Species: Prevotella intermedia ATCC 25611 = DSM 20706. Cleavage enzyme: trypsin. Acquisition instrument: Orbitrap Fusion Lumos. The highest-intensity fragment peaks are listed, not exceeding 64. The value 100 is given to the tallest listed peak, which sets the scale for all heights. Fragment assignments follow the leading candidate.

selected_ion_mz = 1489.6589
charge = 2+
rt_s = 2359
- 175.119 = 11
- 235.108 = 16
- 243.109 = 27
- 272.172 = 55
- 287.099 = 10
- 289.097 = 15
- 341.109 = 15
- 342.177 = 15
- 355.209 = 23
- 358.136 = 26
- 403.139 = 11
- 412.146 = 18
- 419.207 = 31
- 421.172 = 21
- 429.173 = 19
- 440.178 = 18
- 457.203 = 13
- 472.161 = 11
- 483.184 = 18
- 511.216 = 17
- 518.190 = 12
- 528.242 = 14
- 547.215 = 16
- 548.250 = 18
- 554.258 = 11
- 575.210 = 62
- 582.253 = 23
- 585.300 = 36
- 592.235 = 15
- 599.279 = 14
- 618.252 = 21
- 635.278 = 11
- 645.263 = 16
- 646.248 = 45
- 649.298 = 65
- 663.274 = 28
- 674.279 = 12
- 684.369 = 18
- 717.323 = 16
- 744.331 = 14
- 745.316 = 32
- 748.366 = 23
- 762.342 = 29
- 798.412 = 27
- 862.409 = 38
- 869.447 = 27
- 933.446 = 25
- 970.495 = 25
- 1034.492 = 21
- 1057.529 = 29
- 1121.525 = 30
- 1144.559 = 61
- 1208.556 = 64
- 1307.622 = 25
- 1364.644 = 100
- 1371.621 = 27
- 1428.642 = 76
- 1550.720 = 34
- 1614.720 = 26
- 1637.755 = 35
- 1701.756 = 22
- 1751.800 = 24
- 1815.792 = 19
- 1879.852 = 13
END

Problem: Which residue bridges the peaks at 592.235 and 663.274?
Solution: With a residue mass of 71.037, alanine (A) matches the gap of 71.039.

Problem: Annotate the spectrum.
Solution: 175.12 -> y1; 272.17 -> y2; 419.21 -> y3; 548.25 -> y4; 649.30 -> y5; 748.37 -> y6; 862.41 -> y7; 933.45 -> y8; 1034.49 -> y9; 1121.53 -> y10; 1208.56 -> y11; 1371.62 -> y12; 1428.64 -> y13; 1614.72 -> y14; 1701.76 -> y15; 1815.79 -> y16; 235.11 -> b2; 421.17 -> b4; 592.24 -> b6; 663.27 -> b7; 762.34 -> b8; 355.21 -> y3-CH4SO; 585.30 -> y5-CH4SO; 684.37 -> y6-CH4SO; 798.41 -> y7-CH4SO; 869.45 -> y8-CH4SO; 970.50 -> y9-CH4SO; 1057.53 -> y10-CH4SO; 1144.56 -> y11-CH4SO; 1307.62 -> y12-CH4SO; 1364.64 -> y13-CH4SO; 1550.72 -> y14-CH4SO; 1637.76 -> y15-CH4SO; 1751.80 -> y16-CH4SO; 1879.85 -> y17-CH4SO; 518.19 -> b5-NH3; 575.21 -> b6-NH3; 645.26 -> b7-H2O; 646.25 -> b7-NH3; 744.33 -> b8-H2O; 745.32 -> b8-NH3; 635.28 -> a7; 243.11 -> int(QN); 287.10 -> int(DNG); 289.10 -> int(C(cam)Q); 342.18 -> int(NGAV); 358.14 -> int(ADNG); 403.14 -> int(C(cam)QN)

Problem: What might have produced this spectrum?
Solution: YAADNGAVIC(cam)QNSWGYSSTANVTEM(ox)PR (prob. 99%)